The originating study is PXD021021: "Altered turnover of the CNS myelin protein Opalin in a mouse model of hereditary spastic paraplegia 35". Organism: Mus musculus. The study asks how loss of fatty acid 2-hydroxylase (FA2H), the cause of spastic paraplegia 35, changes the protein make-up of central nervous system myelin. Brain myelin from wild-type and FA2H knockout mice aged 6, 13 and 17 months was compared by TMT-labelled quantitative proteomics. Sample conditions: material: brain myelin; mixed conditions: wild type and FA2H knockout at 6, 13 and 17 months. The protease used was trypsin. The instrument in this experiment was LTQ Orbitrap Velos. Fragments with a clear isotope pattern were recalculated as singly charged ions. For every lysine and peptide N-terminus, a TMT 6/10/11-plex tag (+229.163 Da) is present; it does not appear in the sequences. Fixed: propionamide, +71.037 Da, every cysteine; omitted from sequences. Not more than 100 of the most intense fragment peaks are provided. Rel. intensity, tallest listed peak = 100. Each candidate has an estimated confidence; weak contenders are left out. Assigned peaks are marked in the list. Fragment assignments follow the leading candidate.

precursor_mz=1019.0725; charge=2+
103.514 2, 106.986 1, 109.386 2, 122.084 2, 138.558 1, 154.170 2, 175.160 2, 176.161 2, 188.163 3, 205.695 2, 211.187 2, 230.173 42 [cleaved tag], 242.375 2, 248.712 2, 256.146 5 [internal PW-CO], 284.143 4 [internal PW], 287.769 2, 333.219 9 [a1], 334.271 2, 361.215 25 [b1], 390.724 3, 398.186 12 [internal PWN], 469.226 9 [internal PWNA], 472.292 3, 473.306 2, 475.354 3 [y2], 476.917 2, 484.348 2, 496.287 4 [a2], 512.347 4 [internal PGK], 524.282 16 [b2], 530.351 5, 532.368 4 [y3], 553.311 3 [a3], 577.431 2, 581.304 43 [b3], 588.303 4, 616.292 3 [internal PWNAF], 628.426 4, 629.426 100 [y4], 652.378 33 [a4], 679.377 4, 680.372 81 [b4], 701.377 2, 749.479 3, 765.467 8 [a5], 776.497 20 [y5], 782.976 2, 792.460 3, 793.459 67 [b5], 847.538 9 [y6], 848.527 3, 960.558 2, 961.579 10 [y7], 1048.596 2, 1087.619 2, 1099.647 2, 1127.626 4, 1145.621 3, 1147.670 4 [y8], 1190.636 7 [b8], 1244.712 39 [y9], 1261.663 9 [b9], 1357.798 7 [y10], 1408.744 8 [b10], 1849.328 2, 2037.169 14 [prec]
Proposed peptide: MYGVLPWNAFPGKV
Confidence: high
Also possible: -
Theoretical neutral mass: 2036.1323 Da
Precursor mass error: -0.9 ppm
From protein: Myelin proteolipid protein (Plp1, P60202)
Protein's organism: Mus musculus
Neutral mass: 2036.130 Da
Specificity: one end was not made by the enzyme
Residues the ladder does not order: K13-V14